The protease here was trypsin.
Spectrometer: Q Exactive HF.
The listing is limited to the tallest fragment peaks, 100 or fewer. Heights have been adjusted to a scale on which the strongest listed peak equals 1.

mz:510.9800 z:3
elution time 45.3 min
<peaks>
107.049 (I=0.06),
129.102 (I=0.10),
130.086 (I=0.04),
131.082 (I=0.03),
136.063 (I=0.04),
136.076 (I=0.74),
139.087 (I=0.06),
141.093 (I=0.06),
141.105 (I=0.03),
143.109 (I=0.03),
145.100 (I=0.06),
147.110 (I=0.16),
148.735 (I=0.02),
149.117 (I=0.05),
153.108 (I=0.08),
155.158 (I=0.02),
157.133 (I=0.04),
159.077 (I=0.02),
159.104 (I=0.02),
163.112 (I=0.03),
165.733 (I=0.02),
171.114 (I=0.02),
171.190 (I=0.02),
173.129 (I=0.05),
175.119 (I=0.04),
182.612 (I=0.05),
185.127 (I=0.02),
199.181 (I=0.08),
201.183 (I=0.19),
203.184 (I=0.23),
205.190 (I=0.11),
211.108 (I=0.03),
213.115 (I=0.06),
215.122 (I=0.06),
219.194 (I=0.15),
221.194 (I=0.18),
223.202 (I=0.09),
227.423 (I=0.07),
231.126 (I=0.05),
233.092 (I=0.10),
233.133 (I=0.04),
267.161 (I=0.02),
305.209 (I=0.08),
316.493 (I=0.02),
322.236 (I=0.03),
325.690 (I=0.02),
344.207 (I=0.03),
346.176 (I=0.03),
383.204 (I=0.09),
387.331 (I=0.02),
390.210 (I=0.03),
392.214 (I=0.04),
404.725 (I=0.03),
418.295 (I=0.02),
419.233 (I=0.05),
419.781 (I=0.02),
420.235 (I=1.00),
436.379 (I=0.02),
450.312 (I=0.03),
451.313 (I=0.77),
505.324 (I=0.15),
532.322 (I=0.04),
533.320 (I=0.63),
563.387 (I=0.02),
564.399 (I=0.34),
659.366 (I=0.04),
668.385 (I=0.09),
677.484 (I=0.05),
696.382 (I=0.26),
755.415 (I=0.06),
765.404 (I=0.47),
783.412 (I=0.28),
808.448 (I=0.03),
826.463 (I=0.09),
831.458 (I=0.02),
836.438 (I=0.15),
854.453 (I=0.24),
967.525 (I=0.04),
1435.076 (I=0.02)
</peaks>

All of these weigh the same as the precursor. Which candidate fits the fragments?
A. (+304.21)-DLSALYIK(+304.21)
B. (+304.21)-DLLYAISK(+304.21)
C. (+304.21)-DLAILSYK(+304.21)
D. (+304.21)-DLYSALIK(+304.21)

Selected: D, (+304.21)-DLYSALIK(+304.21).

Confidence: 99%
Peak identities: 420.235 = b1, 451.313 = y1, 136.076 = imm Y, 533.320 = b2, 765.404 = b4-H2O, 564.399 = y2, 783.412 = b4, 696.382 = b3, 854.453 = b5, 836.438 = b5-H2O, 505.324 = a2, 668.385 = a3, 305.209 = tag ion, 755.415 = a4, 677.484 = y3, 967.525 = b6, 157.133 = int AL-CO, 185.127 = int AL